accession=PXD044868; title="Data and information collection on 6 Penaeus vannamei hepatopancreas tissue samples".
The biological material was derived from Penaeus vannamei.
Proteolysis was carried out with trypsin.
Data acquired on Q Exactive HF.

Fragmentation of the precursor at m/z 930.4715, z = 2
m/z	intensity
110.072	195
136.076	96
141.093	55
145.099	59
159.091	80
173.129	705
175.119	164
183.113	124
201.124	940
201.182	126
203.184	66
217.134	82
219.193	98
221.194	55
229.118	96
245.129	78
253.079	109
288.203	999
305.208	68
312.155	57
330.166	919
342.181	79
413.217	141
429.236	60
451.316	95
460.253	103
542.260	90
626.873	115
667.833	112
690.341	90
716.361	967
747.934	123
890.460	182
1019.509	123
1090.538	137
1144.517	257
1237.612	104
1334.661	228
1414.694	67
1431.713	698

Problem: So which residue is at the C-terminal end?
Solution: Arginine, written R.

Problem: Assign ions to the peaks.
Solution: [(175.119, "y1"), (288.203, "y2"), (460.253, "y4"), (690.341, "y6"), (890.460, "y8"), (1019.509, "y9"), (1090.538, "y10"), (1237.612, "y11"), (1334.661, "y12"), (667.833, "y12^2+"), (1431.713, "y13"), (716.361, "y13^2+"), (201.124, "b2"), (330.166, "b3"), (429.236, "b4"), (1414.694, "y13-17"), (183.113, "b2-18"), (312.155, "b3-18"), (173.129, "a2"), (217.134, "int PF-28"), (229.118, "int VE"), (245.129, "int PF"), (342.181, "int PPF"), (413.217, "int PPFA"), (542.260, "int PPFAE")]

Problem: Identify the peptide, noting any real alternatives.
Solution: TVEVPPFAESITEGDIR - 99%

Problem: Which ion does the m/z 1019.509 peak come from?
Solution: m/z 1019.509 is due to y9, that is, the last 9 residues (ESITEGDIR), charge 1+.

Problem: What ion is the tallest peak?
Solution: The identity of the m/z 288.203 peak is y2: the last 2 residues (IR), charge 1+.

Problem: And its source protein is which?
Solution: Dihydrolipoyllysine-residue succinyltransferase component of 2-oxoglutarate dehydrogenase complex, mitochondrial (C7M84_002578, A0A3R7MC33), residues 72 to 88.